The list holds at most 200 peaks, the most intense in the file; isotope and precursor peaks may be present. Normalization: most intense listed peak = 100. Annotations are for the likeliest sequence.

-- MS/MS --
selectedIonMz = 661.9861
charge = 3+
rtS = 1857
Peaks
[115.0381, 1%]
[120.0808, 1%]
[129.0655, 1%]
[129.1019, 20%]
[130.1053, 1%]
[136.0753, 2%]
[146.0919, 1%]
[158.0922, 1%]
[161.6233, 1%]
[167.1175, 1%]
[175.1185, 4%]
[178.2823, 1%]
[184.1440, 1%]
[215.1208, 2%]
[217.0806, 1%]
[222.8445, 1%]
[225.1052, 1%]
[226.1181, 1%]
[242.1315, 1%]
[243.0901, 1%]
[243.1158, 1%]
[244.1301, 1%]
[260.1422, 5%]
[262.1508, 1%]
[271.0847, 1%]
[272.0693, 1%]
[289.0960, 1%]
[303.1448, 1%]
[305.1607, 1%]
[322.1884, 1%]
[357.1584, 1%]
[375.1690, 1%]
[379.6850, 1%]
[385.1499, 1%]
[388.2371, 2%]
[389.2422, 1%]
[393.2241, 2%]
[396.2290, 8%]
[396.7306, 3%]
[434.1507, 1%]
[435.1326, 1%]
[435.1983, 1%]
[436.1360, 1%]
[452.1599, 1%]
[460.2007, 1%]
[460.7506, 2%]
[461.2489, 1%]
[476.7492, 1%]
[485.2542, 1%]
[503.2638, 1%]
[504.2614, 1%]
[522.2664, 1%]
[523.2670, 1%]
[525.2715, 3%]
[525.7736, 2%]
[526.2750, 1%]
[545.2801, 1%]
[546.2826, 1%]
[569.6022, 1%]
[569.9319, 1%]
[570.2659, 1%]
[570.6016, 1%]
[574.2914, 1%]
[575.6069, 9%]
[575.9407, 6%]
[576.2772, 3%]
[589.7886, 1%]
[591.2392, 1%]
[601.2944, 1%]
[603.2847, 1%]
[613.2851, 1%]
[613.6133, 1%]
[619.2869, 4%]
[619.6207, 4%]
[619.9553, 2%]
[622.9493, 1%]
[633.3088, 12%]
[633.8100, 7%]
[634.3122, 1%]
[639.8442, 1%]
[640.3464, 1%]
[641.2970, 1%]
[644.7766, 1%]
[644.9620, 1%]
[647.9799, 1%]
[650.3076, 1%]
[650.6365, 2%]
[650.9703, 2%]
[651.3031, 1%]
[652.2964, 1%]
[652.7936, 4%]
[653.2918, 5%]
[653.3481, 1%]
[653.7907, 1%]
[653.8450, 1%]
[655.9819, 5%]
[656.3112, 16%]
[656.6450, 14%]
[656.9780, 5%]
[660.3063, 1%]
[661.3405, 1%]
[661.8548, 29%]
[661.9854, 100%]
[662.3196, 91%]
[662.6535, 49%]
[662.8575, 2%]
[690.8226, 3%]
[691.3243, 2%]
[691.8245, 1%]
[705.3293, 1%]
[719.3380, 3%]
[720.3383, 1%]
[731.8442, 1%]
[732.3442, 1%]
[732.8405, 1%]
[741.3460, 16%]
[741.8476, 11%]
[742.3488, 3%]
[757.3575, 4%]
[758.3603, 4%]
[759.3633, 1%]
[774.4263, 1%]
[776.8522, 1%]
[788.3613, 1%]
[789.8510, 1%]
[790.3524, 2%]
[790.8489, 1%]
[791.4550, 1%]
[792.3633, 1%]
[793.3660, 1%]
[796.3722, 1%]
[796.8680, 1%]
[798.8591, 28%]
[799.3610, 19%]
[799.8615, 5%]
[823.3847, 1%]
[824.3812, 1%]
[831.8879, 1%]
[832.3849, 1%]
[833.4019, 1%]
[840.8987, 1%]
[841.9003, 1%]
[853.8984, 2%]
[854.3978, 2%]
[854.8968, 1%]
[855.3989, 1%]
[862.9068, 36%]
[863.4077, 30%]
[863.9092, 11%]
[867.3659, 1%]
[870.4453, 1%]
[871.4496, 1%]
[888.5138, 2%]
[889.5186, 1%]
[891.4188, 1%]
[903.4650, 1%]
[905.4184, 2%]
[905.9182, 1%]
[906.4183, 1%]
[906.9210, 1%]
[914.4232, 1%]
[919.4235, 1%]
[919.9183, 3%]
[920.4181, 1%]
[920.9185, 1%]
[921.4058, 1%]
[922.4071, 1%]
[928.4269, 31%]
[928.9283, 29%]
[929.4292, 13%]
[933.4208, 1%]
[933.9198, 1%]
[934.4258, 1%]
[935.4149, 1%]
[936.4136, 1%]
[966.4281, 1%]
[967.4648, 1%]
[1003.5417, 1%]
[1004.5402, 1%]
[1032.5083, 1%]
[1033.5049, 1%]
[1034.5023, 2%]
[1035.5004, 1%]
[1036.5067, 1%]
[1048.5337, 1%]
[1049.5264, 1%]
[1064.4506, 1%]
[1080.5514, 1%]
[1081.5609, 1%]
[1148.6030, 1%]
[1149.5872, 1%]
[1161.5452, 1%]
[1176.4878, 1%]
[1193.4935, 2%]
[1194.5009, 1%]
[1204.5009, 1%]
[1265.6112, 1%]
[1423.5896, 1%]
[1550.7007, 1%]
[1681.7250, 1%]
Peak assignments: 175.1185 -> y1 +R, 388.2371 -> y4 +GVG, 1161.5452 -> y11, 758.3603 -> y15²⁺, 928.4269 -> y19²⁺, 129.0655 -> b2 +GA, 226.1181 -> b3 +P, 823.3847 -> b10, 158.0922 -> y1-NH3, 919.9183 -> y19-NH3²⁺, 919.4235 -> b11-H2O, 655.9819 -> precursor-H2O³⁺, 656.3112 -> precursor-NH3³⁺, 661.9854 -> precursor³⁺, 244.1301 -> internal SGV, 389.2422 -> y4 M+1, 656.6450 -> precursor-NH3³⁺ M+1, 656.9780 -> precursor-NH3³⁺ M+2, 662.3196 -> precursor³⁺ M+1, 662.6535 -> precursor³⁺ M+2, 920.4181 -> y19-NH3²⁺ M+1, 920.9185 -> y19-NH3²⁺ M+2, 928.9283 -> y19²⁺ M+1, 929.4292 -> y19²⁺ M+2
Putative peptide: GAPDAGPGLSNSQELDSGVGR [40%]

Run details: Origin (species): Homo sapiens. Recorded for this sample: strain: U2OS; material: cells; genotype: overexpression of TMEM55B-GFP; extract: GFP immunoprecipitation, gel bands. Digest: trypsin. Fragment spectra were generated by HCD and measured on Orbitrap Fusion Lumos.